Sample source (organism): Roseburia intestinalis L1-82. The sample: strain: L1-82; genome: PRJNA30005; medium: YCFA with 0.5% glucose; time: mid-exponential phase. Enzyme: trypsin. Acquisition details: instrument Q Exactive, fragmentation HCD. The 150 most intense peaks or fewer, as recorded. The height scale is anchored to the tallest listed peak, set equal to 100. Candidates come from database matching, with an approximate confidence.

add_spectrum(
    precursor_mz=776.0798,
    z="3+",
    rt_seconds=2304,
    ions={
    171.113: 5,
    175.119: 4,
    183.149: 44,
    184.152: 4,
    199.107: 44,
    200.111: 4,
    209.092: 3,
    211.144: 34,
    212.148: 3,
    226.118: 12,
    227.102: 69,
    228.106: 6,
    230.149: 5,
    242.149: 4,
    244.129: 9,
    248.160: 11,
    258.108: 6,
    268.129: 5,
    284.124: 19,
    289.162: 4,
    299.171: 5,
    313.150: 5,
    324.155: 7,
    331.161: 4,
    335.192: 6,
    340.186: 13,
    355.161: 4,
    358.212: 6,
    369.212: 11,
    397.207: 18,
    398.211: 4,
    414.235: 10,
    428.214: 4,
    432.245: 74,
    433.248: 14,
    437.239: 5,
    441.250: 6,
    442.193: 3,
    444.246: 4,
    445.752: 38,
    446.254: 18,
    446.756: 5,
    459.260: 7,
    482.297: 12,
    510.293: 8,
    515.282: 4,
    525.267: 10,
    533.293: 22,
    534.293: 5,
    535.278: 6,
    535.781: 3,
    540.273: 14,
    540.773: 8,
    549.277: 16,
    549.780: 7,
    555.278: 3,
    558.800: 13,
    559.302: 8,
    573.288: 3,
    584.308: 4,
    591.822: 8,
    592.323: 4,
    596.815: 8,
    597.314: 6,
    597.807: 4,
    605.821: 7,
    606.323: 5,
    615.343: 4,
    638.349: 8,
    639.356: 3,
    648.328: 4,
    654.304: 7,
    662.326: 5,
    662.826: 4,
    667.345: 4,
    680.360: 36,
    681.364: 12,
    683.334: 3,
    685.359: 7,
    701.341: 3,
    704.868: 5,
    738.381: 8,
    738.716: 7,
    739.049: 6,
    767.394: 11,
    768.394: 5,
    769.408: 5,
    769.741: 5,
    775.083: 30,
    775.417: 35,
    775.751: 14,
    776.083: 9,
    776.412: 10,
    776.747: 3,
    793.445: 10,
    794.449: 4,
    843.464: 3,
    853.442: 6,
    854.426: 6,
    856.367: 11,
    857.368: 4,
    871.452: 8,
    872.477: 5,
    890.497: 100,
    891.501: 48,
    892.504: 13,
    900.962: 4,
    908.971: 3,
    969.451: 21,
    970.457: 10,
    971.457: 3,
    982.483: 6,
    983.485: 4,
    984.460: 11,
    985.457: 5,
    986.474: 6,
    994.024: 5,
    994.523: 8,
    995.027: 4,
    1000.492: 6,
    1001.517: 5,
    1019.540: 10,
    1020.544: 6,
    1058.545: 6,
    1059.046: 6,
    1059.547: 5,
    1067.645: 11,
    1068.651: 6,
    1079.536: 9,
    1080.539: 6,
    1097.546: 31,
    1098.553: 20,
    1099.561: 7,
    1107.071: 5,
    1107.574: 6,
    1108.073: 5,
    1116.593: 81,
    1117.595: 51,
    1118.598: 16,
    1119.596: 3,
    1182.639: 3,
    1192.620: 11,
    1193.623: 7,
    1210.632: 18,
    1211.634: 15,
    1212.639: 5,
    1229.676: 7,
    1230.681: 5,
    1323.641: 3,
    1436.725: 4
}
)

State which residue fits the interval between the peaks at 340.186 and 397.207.
Difference 57.021, in line with glycine (G) (residue mass 57.021).

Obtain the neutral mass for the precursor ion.
Mass (neutral) 2325.218 Da, computed as (m/z − 1.00728) × 3.

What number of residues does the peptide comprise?
The peptide has 21 residues.

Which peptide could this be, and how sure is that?
LPEGLQESDKLPEPIFTPSTK (prob. 0.99)

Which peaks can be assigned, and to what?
{"171.113": "int GL", "183.149": "a2+", "184.152": "a2+ isotope", "199.107": "int TP", "200.111": "int TP isotope", "209.092": "int PE-H2O", "211.144": "b2+", "212.148": "b2+ isotope", "227.102": "int PE", "228.106": "int PE isotope", "230.149": "y2-H2O+", "242.149": "int LQ", "244.129": "int DK", "248.160": "y2+", "258.108": "int QE", "284.124": "int PEG", "299.171": "int GLQ", "313.150": "int SDK-H2O", "324.155": "int PEP", "331.161": "int SDK", "335.192": "y3+", "340.186": "b3+", "358.212": "int PIF", "369.212": "a4+", "397.207": "b4+", "398.211": "b4+ isotope", "414.235": "y4-H2O+", "428.214": "int EGLQ", "432.245": "y4+", "433.248": "y4+ isotope", "437.239": "y8-NH3++", "444.246": "int SDKL", "445.752": "y8++", "446.254": "y8++ isotope", "446.756": "y8++ 2nd isotope", "459.260": "int PIFT", "482.297": "a5+", "510.293": "b5+", "515.282": "y5-H2O+", "525.267": "int PEGLQ", "533.293": "y5+", "534.293": "y5+ isotope", "540.273": "b10-H2O++", "540.773": "b10-H2O++ isotope", "549.277": "b10++", "549.780": "b10++ isotope", "558.800": "y10++", "559.302": "y10++ isotope", "584.308": "int PEPIF", "596.815": "b11-H2O++", "597.314": "b11-H2O++ isotope", "605.821": "b11++", "606.323": "b11++ isotope", "615.343": "y11++", "638.349": "b6+", "639.356": "b6+ isotope", "680.360": "y6+", "681.364": "y6+ isotope", "685.359": "int PEPIFT", "738.381": "y20+++", "738.716": "y20+++ isotope", "739.049": "y20+++ 2nd isotope", "767.394": "b7+", "768.394": "b7+ isotope", "793.445": "y7+", "794.449": "y7+ isotope", "854.426": "b8+", "890.497": "y8+", "891.501": "y8+ isotope", "892.504": "y8+ 2nd isotope", "908.971": "y16++", "969.451": "b9+", "970.457": "b9+ isotope", "971.457": "b9+ 2nd isotope", "994.024": "y18++", "994.523": "y18++ isotope", "995.027": "y18++ 2nd isotope", "1019.540": "y9+", "1020.544": "y9+ isotope", "1058.545": "y19++", "1059.046": "y19++ isotope", "1059.547": "y19++ 2nd isotope", "1079.536": "b10-H2O+", "1080.539": "b10-H2O+ isotope", "1097.546": "b10+", "1098.553": "b10+ isotope", "1099.561": "b10+ 2nd isotope", "1107.071": "y20++", "1107.574": "y20++ isotope", "1108.073": "y20++ 2nd isotope", "1116.593": "y10+", "1117.595": "y10+ isotope", "1118.598": "y10+ 2nd isotope", "1119.596": "y10+ 3rd isotope", "1182.639": "a11+", "1192.620": "b11-H2O+", "1193.623": "b11-H2O+ isotope", "1210.632": "b11+", "1211.634": "b11+ isotope", "1212.639": "b11+ 2nd isotope", "1229.676": "y11+", "1230.681": "y11+ isotope", "1436.725": "b13+"}